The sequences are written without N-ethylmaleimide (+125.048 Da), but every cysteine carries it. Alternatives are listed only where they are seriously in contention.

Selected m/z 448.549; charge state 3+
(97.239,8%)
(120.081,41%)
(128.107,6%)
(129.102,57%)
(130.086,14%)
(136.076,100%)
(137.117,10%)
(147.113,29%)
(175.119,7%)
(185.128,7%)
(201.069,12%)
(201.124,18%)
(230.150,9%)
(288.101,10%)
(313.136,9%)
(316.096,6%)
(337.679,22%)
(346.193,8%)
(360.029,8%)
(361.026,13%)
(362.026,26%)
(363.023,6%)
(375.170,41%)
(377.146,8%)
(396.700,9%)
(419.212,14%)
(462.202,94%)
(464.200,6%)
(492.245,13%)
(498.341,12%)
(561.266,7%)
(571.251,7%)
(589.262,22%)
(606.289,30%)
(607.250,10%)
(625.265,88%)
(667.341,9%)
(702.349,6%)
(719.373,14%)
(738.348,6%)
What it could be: {"TKFDNLYSCK": "99%"}
Theoretical neutral mass: 1342.6227 Da; Bond coverage: 7 of 9; Protein match: Adenosylhomocysteinase-like 1 (AhcyL1, Q9VZX9); Protein positions: 276-285; Order not fixed by the main ion series: T1-K2, F3-D4
Annotation:
- 120.081: immonium F
- 129.102: y1-H2O
- 130.086: y1-NH3
- 136.076: immonium Y
- 147.113: y1
- 230.150: b2
- 288.101: internal SC-CO
- 313.136: y4++
- 316.096: internal SC
- 375.170: y2
- 377.146: internal FDN
- 462.202: y3
- 492.245: b4
- 589.262: b5-NH3
- 606.289: b5
- 607.250: y4-H2O
- 625.265: y4
- 702.349: b6-NH3
- 719.373: b6
- 738.348: y5

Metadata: The sample material stems from Drosophila melanogaster. The sample: strain: S2R+; material: cells; silac mix: Hakai knockdown (heavy) vs lacZ control knockdown (light), forward. Digestion enzyme: trypsin. Acquired on Q Exactive Plus with HCD.